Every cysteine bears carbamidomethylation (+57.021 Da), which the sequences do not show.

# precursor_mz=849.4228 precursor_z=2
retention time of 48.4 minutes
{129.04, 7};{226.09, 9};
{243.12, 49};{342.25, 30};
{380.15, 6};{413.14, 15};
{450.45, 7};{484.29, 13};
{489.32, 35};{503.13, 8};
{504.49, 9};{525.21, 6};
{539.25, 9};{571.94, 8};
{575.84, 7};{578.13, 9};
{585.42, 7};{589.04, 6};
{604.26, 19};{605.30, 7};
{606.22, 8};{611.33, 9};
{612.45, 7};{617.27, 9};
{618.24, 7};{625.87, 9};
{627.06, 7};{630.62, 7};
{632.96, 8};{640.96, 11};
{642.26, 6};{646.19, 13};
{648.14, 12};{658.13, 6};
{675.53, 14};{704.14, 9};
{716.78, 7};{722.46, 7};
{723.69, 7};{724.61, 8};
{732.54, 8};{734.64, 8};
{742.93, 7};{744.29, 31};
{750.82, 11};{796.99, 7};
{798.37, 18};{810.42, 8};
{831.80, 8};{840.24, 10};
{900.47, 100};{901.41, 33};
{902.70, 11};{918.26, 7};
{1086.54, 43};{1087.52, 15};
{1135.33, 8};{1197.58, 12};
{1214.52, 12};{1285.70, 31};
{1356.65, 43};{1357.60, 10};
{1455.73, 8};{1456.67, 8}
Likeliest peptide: NQVAAQWPQAN(+0.98)GSLGR - 0.90
Molecular formula: C72H112N24O24
Monoisotopic mass: 1696.8281 Da
Matched intensity: 60%
Backbone bonds with an ion: 9 of 15
Assigned peaks: 226.09 b2-NH3 | 243.12 b2 | 342.25 b3 | 413.14 b4 | 484.29 b5 | 489.32 y5 | 604.26 y6 | 605.30 y6 M+1 | 675.53 y7 | 798.37 b7 | 840.24 p-H2O(2+) | 900.47 y9 | 901.41 y9 M+1 | 1086.54 y10 | 1087.52 y10 M+1 | 1197.58 y11-NH3 | 1214.52 y11 | 1285.70 y12 | 1356.65 y13 | 1357.60 y13 M+1 | 1455.73 y14 | 1456.67 y14 M+1

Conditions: Proteolysis was carried out with trypsin. Which instrument and fragmentation? Orbitrap Fusion and HCD. Fragment m/z values are accurate only to about 0.5.